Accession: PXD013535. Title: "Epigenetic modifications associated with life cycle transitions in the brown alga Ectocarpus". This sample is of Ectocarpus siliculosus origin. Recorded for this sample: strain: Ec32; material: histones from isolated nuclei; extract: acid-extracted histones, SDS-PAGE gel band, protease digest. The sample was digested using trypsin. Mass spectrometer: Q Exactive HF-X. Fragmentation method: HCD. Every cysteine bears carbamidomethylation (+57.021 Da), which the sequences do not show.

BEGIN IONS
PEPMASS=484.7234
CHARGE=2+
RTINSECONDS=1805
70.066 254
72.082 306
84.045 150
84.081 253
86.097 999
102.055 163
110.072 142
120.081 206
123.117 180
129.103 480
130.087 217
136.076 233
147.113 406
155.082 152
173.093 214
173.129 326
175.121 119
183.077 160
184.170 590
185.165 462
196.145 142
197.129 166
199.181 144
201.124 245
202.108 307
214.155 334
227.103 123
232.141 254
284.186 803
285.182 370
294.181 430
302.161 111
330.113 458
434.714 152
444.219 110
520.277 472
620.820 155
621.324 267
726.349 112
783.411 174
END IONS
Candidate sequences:
1) EAM(ox)TPEFK	99%
Modifications: oxidation on M3 | Chemical formula: C42H65N9O15S | Calculated mass: 967.4321 Da | Precursor error: +0.2 ppm | Source protein: Serine hydroxymethyltransferase (SHMT2, D8LFD6) | Location: 302-309 | Protein's organism: Ectocarpus siliculosus | Order not fixed by the main ion series: E1-M3, P5-E6
Ion assignments:
129.103  y1-H2O
520.277  y4
330.113  b3-H2O
294.181  y2
147.113  y1
621.324  y5
70.066  P immonium
84.081  K-NH3 immonium
130.087  y1-NH3
173.093  a2
120.081  F immonium
102.055  a1
183.077  b2-H2O
84.045  E-H2O immonium
302.161  y5-H2O^2+